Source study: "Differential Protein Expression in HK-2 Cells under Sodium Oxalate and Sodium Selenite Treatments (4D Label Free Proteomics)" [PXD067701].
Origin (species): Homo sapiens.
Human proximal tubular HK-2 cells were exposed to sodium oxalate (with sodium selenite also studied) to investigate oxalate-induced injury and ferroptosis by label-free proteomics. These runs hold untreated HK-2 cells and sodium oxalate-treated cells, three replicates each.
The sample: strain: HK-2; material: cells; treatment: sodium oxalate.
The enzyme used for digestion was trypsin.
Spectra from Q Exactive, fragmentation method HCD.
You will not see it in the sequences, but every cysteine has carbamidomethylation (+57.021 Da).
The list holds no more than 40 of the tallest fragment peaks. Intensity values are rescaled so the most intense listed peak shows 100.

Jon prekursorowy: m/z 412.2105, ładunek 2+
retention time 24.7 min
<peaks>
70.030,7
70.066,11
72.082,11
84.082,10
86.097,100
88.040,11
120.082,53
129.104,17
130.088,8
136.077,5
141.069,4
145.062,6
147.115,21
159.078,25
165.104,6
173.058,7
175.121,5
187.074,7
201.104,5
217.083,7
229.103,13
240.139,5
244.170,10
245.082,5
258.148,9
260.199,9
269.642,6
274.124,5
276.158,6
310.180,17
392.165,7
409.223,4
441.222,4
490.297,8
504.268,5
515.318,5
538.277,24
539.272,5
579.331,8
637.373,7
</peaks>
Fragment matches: 147.115 y(1) +K, 310.180 y(2) +Y, 441.222 y(3) +M, 538.277 y(4) +P, 269.642 y(4) 2+, 173.058 b(2) +DG, 129.104 y(1)-H2O, 130.088 y(1)-NH3, 88.040 a(1), 145.062 a(2), 258.148 a(3), 229.103 PM internal, 70.066 immonium P, 84.082 immonium K-NH3, 86.097 immonium L/I, 136.077 immonium Y
Top candidate: DGIPMYK (prob. 99%)
Chemical formula: C37H58N8O11S
Precursor mass error: +14.4 ppm
Bond coverage: 5 of 6
Protein match: Testin (TES, Q9UGI8)
Organism: Homo sapiens
Peptide ends: one end was not made by the enzyme
Stretches of unproven order: D1-G2